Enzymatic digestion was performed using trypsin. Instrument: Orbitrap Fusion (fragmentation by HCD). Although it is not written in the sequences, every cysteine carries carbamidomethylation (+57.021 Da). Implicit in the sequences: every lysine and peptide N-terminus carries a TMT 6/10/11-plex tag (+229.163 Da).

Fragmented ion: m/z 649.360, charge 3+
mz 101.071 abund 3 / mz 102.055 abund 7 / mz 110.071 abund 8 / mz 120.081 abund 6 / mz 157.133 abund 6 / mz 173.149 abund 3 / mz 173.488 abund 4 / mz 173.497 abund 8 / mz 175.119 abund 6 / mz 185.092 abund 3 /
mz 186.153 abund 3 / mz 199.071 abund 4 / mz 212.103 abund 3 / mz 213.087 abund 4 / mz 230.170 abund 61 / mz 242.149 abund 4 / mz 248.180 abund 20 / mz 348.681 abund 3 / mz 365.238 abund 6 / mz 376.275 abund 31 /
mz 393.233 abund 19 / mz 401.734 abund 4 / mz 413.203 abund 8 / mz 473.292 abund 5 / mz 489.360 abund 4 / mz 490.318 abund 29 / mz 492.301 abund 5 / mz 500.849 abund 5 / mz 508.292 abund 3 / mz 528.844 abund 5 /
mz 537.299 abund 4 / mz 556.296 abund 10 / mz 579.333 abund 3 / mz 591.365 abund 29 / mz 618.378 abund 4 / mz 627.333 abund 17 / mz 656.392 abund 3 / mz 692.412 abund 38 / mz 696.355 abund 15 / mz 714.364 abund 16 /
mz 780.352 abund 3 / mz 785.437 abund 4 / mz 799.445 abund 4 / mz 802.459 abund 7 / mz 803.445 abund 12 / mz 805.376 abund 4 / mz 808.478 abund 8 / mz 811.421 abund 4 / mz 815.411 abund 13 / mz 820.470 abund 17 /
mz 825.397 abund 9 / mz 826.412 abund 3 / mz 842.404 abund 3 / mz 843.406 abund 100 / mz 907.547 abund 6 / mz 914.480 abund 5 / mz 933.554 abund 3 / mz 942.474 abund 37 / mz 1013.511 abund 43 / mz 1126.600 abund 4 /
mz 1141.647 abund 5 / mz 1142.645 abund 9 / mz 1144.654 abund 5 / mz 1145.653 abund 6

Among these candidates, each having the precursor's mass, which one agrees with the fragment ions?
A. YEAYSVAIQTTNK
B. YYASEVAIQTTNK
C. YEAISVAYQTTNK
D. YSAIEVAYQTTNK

Select B (YYASEVAIQTTNK). Looking at matched b and y ions, we get 11 for A, 14 for B, 7 for C and 7 for D.

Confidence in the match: near certain, 99%
Interpreted peaks:
y1 376.28
y2 490.32
y3 591.37
y4 692.41
y5 820.47
y6 933.55
b1 393.23
b2 556.30
b3 627.33
b4 714.36
b5 843.41
b6 942.47
b7 1013.51
b8 1126.60
y2-NH3 473.29
y5-H2O 802.46
y5-NH3 803.45
y5-H2O++ 401.73
b4-H2O 696.36
b5-H2O 825.40
a1 365.24
a5 815.41
a6 914.48
IQ internal 242.15
imm Q 101.07
imm E 102.06
cleaved tag 230.17